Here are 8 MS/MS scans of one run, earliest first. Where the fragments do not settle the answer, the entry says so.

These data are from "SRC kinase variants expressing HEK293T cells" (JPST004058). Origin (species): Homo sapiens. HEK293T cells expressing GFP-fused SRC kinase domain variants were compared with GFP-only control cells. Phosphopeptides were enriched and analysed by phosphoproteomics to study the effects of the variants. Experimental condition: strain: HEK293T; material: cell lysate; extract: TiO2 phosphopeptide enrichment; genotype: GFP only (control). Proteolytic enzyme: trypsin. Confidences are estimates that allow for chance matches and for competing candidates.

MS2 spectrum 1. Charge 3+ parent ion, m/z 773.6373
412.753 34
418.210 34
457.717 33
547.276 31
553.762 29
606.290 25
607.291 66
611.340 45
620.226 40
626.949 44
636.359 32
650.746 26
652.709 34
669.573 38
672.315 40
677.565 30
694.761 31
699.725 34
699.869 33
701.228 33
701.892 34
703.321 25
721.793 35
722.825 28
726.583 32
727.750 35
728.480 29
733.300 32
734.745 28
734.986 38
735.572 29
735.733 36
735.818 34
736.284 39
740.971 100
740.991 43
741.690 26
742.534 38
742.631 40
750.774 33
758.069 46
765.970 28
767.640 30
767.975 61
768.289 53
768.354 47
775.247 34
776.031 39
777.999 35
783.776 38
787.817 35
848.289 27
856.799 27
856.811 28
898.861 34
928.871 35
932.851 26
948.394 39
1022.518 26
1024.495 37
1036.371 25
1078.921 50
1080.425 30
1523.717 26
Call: YGGDSDHPSDGETS(+79.97)VQPMMTK
Confidence in the match: very low
Other possibilities: YGGDSDHPS(+79.97)DGETSVQPMMTK, very low; YGGDS(+79.97)DHPSDGETSVQPMMTK, very low; YGGDSDHPSDGET(+79.97)SVQPMMTK, very low
Peak annotations (first sequence):
412.753 34 n/a
418.210 34 n/a
457.717 33 n/a
547.276 31 n/a
553.762 29 n/a
606.290 25 n/a
607.291 66 y5
611.340 45 n/a
620.226 40 n/a
626.949 44 n/a
636.359 32 n/a
650.746 26 b13-18^2
652.709 34 n/a
669.573 38 n/a
672.315 40 n/a
677.565 30 n/a
694.761 31 n/a
699.725 34 n/a
699.869 33 n/a
701.228 33 n/a
701.892 34 n/a
703.321 25 n/a
721.793 35 n/a
722.825 28 n/a
726.583 32 n/a
727.750 35 n/a
728.480 29 n/a
733.300 32 n/a
734.745 28 n/a
734.986 38 n/a
735.572 29 n/a
735.733 36 n/a
735.818 34 n/a
736.284 39 n/a
740.971 100 precursor-98^3
740.991 43 n/a
741.690 26 n/a
742.534 38 n/a
742.631 40 n/a
750.774 33 n/a
758.069 46 n/a
765.970 28 n/a
767.640 30 precursor-18^3
767.975 61 precursor-17^3
768.289 53 n/a
768.354 47 n/a
775.247 34 n/a
776.031 39 n/a
777.999 35 n/a
783.776 38 b15-18^2
787.817 35 n/a
848.289 27 b16-17^2
856.799 27 n/a
856.811 28 b16^2
898.861 34 n/a
928.871 35 n/a
932.851 26 n/a
948.394 39 n/a
1022.518 26 n/a
1024.495 37 n/a
1036.371 25 b19^2
1078.921 50 n/a
1080.425 30 n/a
1523.717 26 n/a

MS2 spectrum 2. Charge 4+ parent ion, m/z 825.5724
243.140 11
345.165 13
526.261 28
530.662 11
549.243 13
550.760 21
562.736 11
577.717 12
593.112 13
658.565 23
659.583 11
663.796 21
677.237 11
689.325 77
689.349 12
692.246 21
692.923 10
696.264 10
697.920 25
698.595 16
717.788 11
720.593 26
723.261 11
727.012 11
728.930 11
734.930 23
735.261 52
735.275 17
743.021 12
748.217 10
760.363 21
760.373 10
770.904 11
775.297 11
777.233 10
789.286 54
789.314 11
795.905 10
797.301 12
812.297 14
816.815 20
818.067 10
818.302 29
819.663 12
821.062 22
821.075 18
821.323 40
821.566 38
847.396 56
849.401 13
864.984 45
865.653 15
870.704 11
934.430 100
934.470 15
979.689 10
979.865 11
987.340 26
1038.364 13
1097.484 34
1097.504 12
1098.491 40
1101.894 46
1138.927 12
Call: S(+79.97)RS(+79.97)HSDNDRPNC(+57.02)SWNTQYSSAYYTSR
Confidence in the match: very low
Other possibilities: S(+79.97)RSHS(+79.97)DNDRPNC(+57.02)SWNTQYSSAYYTSR, very low; S(+79.97)RSHSDNDRPNC(+57.02)S(+79.97)WNTQYSSAYYTSR, very low; SRS(+79.97)HSDNDRPNC(+57.02)S(+79.97)WNTQYSSAYYTSR, very low
Peak annotations (first sequence):
243.140 11 n/a
345.165 13 y5^2
526.261 28 y4
530.662 11 n/a
549.243 13 y9^2
550.760 21 n/a
562.736 11 n/a
577.717 12 n/a
593.112 13 n/a
658.565 23 b15^3
659.583 11 n/a
663.796 21 y11^2
677.237 11 n/a
689.325 77 y5
689.349 12 n/a
692.246 21 b16^3
692.923 10 n/a
696.264 10 n/a
697.920 25 n/a
698.595 16 n/a
717.788 11 n/a
720.593 26 n/a
723.261 11 n/a
727.012 11 n/a
728.930 11 n/a
734.930 23 b17^3
735.261 52 b17^3+i
735.275 17 n/a
743.021 12 n/a
748.217 10 n/a
760.363 21 y6
760.373 10 n/a
770.904 11 n/a
775.297 11 n/a
777.233 10 n/a
789.286 54 b18^3
789.314 11 n/a
795.905 10 n/a
797.301 12 n/a
812.297 14 n/a
816.815 20 n/a
818.067 10 n/a
818.302 29 b19^3
819.663 12 n/a
821.062 22 n/a
821.075 18 precursor-18^4
821.323 40 precursor-17^4
821.566 38 precursor-17^4+i
847.396 56 y7
849.401 13 n/a
864.984 45 n/a
865.653 15 n/a
870.704 11 n/a
934.430 100 y8
934.470 15 n/a
979.689 10 b23^3
979.865 11 n/a
987.340 26 b15^2
1038.364 13 n/a
1097.484 34 y9
1097.504 12 n/a
1098.491 40 y9+i
1101.894 46 b17^2
1138.927 12 n/a

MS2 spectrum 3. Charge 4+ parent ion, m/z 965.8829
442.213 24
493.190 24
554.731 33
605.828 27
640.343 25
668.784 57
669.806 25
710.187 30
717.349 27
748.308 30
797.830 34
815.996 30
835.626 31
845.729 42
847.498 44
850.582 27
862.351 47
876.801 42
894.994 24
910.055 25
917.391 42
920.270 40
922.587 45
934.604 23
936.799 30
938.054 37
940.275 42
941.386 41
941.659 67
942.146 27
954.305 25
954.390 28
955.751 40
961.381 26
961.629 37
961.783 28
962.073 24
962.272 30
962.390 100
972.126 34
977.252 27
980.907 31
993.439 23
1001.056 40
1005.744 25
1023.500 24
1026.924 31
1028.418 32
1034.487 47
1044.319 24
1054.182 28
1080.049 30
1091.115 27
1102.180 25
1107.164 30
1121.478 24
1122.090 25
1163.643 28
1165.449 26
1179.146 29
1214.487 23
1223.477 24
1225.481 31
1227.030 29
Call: IKEEPVS(+79.97)EEGEEDEEQEAEEEPMDTS(+79.97)PSGLHSK
Confidence in the match: low
Other possibilities: IKEEPVS(+79.97)EEGEEDEEQEAEEEPMDTSPS(+79.97)GLHSK, very low; IKEEPVS(+79.97)EEGEEDEEQEAEEEPMDTSPSGLHS(+79.97)K, very low; IKEEPVS(+79.97)EEGEEDEEQEAEEEPMDT(+79.97)SPSGLHSK, very low
Peak annotations (first sequence):
442.213 24 n/a
493.190 24 n/a
554.731 33 y10^2
605.828 27 n/a
640.343 25 n/a
668.784 57 y12^2
669.806 25 b12-98^2
710.187 30 n/a
717.349 27 n/a
748.308 30 n/a
797.830 34 y14^2
815.996 30 n/a
835.626 31 n/a
845.729 42 n/a
847.498 44 n/a
850.582 27 n/a
862.351 47 y15^2
876.801 42 n/a
894.994 24 n/a
910.055 25 n/a
917.391 42 n/a
920.270 40 n/a
922.587 45 n/a
934.604 23 n/a
936.799 30 n/a
938.054 37 n/a
940.275 42 n/a
941.386 41 precursor-98^4
941.659 67 n/a
942.146 27 n/a
954.305 25 n/a
954.390 28 n/a
955.751 40 n/a
961.381 26 precursor-18^4
961.629 37 precursor-17^4
961.783 28 n/a
962.073 24 n/a
962.272 30 n/a
962.390 100 y17^2
972.126 34 n/a
977.252 27 n/a
980.907 31 n/a
993.439 23 y9
1001.056 40 n/a
1005.744 25 n/a
1023.500 24 b9-98
1026.924 31 n/a
1028.418 32 n/a
1034.487 47 n/a
1044.319 24 n/a
1054.182 28 n/a
1080.049 30 n/a
1091.115 27 n/a
1102.180 25 n/a
1107.164 30 n/a
1121.478 24 b9
1122.090 25 n/a
1163.643 28 n/a
1165.449 26 n/a
1179.146 29 n/a
1214.487 23 n/a
1223.477 24 n/a
1225.481 31 n/a
1227.030 29 n/a

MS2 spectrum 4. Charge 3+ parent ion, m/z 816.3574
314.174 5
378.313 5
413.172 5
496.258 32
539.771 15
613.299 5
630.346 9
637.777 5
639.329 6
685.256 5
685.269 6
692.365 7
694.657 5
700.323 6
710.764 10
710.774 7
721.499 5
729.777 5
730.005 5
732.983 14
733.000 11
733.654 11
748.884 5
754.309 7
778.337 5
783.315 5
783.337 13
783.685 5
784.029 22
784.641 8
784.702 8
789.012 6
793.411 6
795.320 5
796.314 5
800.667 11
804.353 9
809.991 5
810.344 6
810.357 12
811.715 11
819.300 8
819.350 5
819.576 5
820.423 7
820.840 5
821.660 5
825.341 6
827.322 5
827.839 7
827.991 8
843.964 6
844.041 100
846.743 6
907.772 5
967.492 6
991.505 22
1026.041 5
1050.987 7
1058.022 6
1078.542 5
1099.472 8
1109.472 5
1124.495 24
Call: YSPTS(+79.97)PKYS(+79.97)PTSPTYSPTTPK
Confidence in the match: very low
Other possibilities: YS(+79.97)PTSPKYS(+79.97)PTSPTYSPTTPK, very low; YS(+79.97)PTS(+79.97)PKYSPTSPTYSPTTPK, very low
Peak annotations (first sequence):
314.174 5 n/a
378.313 5 n/a
413.172 5 n/a
496.258 32 y9^2
539.771 15 y10^2
613.299 5 n/a
630.346 9 y6
637.777 5 n/a
639.329 6 n/a
685.256 5 b11^2
685.269 6 n/a
692.365 7 n/a
694.657 5 n/a
700.323 6 n/a
710.764 10 n/a
710.774 7 n/a
721.499 5 n/a
729.777 5 n/a
730.005 5 n/a
732.983 14 y19^3
733.000 11 n/a
733.654 11 n/a
748.884 5 n/a
754.309 7 n/a
778.337 5 n/a
783.315 5 n/a
783.337 13 n/a
783.685 5 precursor-98^3
784.029 22 n/a
784.641 8 n/a
784.702 8 n/a
789.012 6 n/a
793.411 6 y7
795.320 5 n/a
796.314 5 n/a
800.667 11 n/a
804.353 9 n/a
809.991 5 n/a
810.344 6 precursor-18^3
810.357 12 n/a
811.715 11 n/a
819.300 8 b14-17^2
819.350 5 n/a
819.576 5 n/a
820.423 7 n/a
820.840 5 n/a
821.660 5 n/a
825.341 6 n/a
827.322 5 n/a
827.839 7 b14^2
827.991 8 n/a
843.964 6 n/a
844.041 100 n/a
846.743 6 n/a
907.772 5 n/a
967.492 6 n/a
991.505 22 y9
1026.041 5 n/a
1050.987 7 n/a
1058.022 6 n/a
1078.542 5 y10
1099.472 8 n/a
1109.472 5 n/a
1124.495 24 n/a

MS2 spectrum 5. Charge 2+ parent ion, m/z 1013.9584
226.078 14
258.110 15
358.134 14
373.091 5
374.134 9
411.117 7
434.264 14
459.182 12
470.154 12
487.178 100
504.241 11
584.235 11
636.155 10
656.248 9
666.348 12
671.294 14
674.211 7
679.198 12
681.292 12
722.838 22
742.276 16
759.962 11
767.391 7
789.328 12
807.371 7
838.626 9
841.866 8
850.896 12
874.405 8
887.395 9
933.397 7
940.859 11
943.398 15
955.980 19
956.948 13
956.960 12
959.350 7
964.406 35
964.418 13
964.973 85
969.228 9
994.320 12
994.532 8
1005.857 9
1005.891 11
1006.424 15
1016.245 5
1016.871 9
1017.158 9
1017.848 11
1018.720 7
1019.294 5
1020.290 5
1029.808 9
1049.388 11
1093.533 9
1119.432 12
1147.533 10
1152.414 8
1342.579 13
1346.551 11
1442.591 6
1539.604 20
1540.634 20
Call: KETS(+79.97)FGSSENITMTSLSK
Confidence in the match: very low
Other possibilities: KETSFGSS(+79.97)ENITMTSLSK, very low; KETSFGS(+79.97)SENITMTSLSK, very low; KET(+79.97)SFGSSENITMTSLSK, very low
Peak annotations (first sequence):
226.078 14 n/a
258.110 15 n/a
358.134 14 n/a
373.091 5 n/a
374.134 9 n/a
411.117 7 n/a
434.264 14 y4
459.182 12 n/a
470.154 12 n/a
487.178 100 n/a
504.241 11 n/a
584.235 11 n/a
636.155 10 n/a
656.248 9 b5-17
666.348 12 y6
671.294 14 n/a
674.211 7 n/a
679.198 12 n/a
681.292 12 b12^2
722.838 22 n/a
742.276 16 n/a
759.962 11 n/a
767.391 7 y7
789.328 12 n/a
807.371 7 n/a
838.626 9 n/a
841.866 8 n/a
850.896 12 n/a
874.405 8 n/a
887.395 9 n/a
933.397 7 n/a
940.859 11 n/a
943.398 15 n/a
955.980 19 n/a
956.948 13 n/a
956.960 12 n/a
959.350 7 n/a
964.406 35 n/a
964.418 13 n/a
964.973 85 precursor-98^2
969.228 9 n/a
994.320 12 n/a
994.532 8 y9
1005.857 9 n/a
1005.891 11 n/a
1006.424 15 n/a
1016.245 5 n/a
1016.871 9 n/a
1017.158 9 n/a
1017.848 11 n/a
1018.720 7 n/a
1019.294 5 n/a
1020.290 5 n/a
1029.808 9 n/a
1049.388 11 n/a
1093.533 9 n/a
1119.432 12 n/a
1147.533 10 n/a
1152.414 8 n/a
1342.579 13 n/a
1346.551 11 n/a
1442.591 6 n/a
1539.604 20 n/a
1540.634 20 n/a

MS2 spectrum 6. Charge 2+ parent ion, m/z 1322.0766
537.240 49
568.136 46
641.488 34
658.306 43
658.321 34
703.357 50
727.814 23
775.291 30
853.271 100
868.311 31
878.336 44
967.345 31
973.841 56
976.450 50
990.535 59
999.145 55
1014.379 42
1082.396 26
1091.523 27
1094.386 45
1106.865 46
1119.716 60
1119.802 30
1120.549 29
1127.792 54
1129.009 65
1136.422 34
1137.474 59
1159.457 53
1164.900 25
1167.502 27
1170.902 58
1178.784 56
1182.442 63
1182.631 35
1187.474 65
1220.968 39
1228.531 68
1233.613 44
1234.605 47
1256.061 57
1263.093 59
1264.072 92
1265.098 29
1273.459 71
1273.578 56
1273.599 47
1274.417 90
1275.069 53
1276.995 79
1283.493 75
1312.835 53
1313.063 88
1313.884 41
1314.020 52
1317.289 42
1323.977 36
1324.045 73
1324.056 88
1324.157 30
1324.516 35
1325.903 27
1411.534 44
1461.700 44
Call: TSSLESASNIELQTTNTSY(+79.97)EEMK
Confidence in the match: low
Other possibilities: TSSLESASNIELQTTNTS(+79.97)YEEMK, very low; TSSLESASNIELQTTNT(+79.97)SYEEMK, very low
Peak annotations (first sequence):
537.240 49 n/a
568.136 46 n/a
641.488 34 n/a
658.306 43 b7-18
658.321 34 n/a
703.357 50 n/a
727.814 23 n/a
775.291 30 n/a
853.271 100 n/a
868.311 31 n/a
878.336 44 n/a
967.345 31 y7
973.841 56 n/a
976.450 50 n/a
990.535 59 n/a
999.145 55 n/a
1014.379 42 n/a
1082.396 26 n/a
1091.523 27 n/a
1094.386 45 n/a
1106.865 46 n/a
1119.716 60 n/a
1119.802 30 n/a
1120.549 29 n/a
1127.792 54 n/a
1129.009 65 n/a
1136.422 34 n/a
1137.474 59 n/a
1159.457 53 n/a
1164.900 25 n/a
1167.502 27 n/a
1170.902 58 n/a
1178.784 56 n/a
1182.442 63 y9
1182.631 35 n/a
1187.474 65 n/a
1220.968 39 n/a
1228.531 68 n/a
1233.613 44 n/a
1234.605 47 n/a
1256.061 57 n/a
1263.093 59 n/a
1264.072 92 n/a
1265.098 29 n/a
1273.459 71 n/a
1273.578 56 n/a
1273.599 47 n/a
1274.417 90 n/a
1275.069 53 n/a
1276.995 79 n/a
1283.493 75 y10
1312.835 53 n/a
1313.063 88 precursor-18^2
1313.884 41 n/a
1314.020 52 n/a
1317.289 42 n/a
1323.977 36 n/a
1324.045 73 n/a
1324.056 88 n/a
1324.157 30 n/a
1324.516 35 n/a
1325.903 27 n/a
1411.534 44 y11
1461.700 44 b14

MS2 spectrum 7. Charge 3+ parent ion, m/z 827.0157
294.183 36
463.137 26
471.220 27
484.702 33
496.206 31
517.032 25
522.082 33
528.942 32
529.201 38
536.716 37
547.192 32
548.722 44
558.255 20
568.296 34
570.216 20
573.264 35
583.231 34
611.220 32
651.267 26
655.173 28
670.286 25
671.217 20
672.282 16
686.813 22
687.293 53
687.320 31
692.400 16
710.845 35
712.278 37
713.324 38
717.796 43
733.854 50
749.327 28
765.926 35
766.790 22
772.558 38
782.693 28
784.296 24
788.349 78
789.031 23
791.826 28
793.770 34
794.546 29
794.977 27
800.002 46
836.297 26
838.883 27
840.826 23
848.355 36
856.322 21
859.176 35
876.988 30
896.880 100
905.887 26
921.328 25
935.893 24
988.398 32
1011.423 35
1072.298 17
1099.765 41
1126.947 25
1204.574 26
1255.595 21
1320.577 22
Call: VEQNSEPC(+57.02)AGSSSES(+79.97)DLQTVFK
Confidence in the match: low
Other possibilities: VEQNSEPC(+57.02)AGSSSESDLQT(+79.97)VFK, very low; VEQNSEPC(+57.02)AGSSS(+79.97)ESDLQTVFK, very low
Peak annotations (first sequence):
294.183 36 y2
463.137 26 n/a
471.220 27 b4
484.702 33 n/a
496.206 31 n/a
517.032 25 n/a
522.082 33 n/a
528.942 32 n/a
529.201 38 n/a
536.716 37 n/a
547.192 32 n/a
548.722 44 n/a
558.255 20 b5
568.296 34 n/a
570.216 20 n/a
573.264 35 n/a
583.231 34 n/a
611.220 32 n/a
651.267 26 n/a
655.173 28 n/a
670.286 25 n/a
671.217 20 n/a
672.282 16 n/a
686.813 22 n/a
687.293 53 b6
687.320 31 n/a
692.400 16 n/a
710.845 35 n/a
712.278 37 n/a
713.324 38 n/a
717.796 43 n/a
733.854 50 n/a
749.327 28 n/a
765.926 35 n/a
766.790 22 n/a
772.558 38 n/a
782.693 28 n/a
784.296 24 n/a
788.349 78 n/a
789.031 23 n/a
791.826 28 n/a
793.770 34 n/a
794.546 29 n/a
794.977 27 n/a
800.002 46 n/a
836.297 26 n/a
838.883 27 n/a
840.826 23 n/a
848.355 36 y15^2
856.322 21 n/a
859.176 35 n/a
876.988 30 n/a
896.880 100 y16^2
905.887 26 n/a
921.328 25 n/a
935.893 24 n/a
988.398 32 n/a
1011.423 35 n/a
1072.298 17 n/a
1099.765 41 n/a
1126.947 25 n/a
1204.574 26 n/a
1255.595 21 n/a
1320.577 22 y11

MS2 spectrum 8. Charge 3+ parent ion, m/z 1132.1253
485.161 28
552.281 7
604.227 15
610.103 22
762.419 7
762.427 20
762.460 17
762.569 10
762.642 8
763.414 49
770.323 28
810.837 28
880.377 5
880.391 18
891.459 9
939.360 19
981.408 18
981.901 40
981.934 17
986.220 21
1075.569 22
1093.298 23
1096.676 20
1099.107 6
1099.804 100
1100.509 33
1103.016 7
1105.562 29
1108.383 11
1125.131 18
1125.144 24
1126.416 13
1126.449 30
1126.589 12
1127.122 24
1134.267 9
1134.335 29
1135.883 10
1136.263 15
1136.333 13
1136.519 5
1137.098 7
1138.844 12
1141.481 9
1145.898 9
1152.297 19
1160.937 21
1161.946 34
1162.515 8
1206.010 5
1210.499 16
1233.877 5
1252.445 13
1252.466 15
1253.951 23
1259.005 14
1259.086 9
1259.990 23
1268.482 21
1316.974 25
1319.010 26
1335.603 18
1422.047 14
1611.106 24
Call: FEEES(+79.97)KEPVADEEEEDSDDDVEPITEFR
Confidence in the match: medium
Other possibilities: FEEESKEPVADEEEEDS(+79.97)DDDVEPITEFR, very low
Peak annotations (first sequence):
485.161 28 n/a
552.281 7 y4
604.227 15 b5-98
610.103 22 n/a
762.419 7 y6
762.427 20 n/a
762.460 17 n/a
762.569 10 n/a
762.642 8 n/a
763.414 49 n/a
770.323 28 n/a
810.837 28 n/a
880.377 5 b15-98^2
880.391 18 n/a
891.459 9 y7
939.360 19 n/a
981.408 18 b17-98^2
981.901 40 b17-98^2+i
981.934 17 n/a
986.220 21 n/a
1075.569 22 n/a
1093.298 23 n/a
1096.676 20 n/a
1099.107 6 n/a
1099.804 100 n/a
1100.509 33 n/a
1103.016 7 n/a
1105.562 29 y9
1108.383 11 n/a
1125.131 18 n/a
1125.144 24 n/a
1126.416 13 n/a
1126.449 30 precursor-17^3
1126.589 12 n/a
1127.122 24 n/a
1134.267 9 n/a
1134.335 29 n/a
1135.883 10 n/a
1136.263 15 n/a
1136.333 13 n/a
1136.519 5 n/a
1137.098 7 n/a
1138.844 12 n/a
1141.481 9 n/a
1145.898 9 n/a
1152.297 19 n/a
1160.937 21 n/a
1161.946 34 n/a
1162.515 8 n/a
1206.010 5 n/a
1210.499 16 n/a
1233.877 5 n/a
1252.445 13 b21^2
1252.466 15 n/a
1253.951 23 n/a
1259.005 14 n/a
1259.086 9 n/a
1259.990 23 n/a
1268.482 21 n/a
1316.974 25 b22^2
1319.010 26 n/a
1335.603 18 y11
1422.047 14 b24^2
1611.106 24 n/a